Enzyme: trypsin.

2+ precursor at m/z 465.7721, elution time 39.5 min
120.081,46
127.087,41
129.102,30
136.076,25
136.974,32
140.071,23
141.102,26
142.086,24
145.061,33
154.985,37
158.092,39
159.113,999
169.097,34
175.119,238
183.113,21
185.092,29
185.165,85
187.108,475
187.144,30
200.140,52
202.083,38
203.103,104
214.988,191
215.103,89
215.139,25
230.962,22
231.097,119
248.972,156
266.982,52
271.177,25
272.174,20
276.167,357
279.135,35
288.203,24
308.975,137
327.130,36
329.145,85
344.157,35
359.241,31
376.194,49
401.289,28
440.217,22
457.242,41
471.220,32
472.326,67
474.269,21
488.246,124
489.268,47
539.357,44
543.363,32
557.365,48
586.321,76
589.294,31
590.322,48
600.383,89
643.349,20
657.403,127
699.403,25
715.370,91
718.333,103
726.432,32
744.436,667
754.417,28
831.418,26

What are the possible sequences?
{"SVSGGAALLR": "near certain, 99%"}

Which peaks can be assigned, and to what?
145.06 internal SG; 158.09 y1-NH3; 159.11 a2; 169.10 b2-H2O; 175.12 y1; 187.11 b2; 202.08 internal SGG; 271.18 y2-NH3; 288.20 y2; 401.29 y3; 472.33 y4; 543.36 y5; 600.38 y6; 657.40 y7; 726.43 y8-H2O; 744.44 y8
Likely also present: VLEDDLAR, 2+, precursor 465.75. Ions: 359.24 y3; 474.27 y4; 589.29 y5; 718.33 y6; 831.42 y7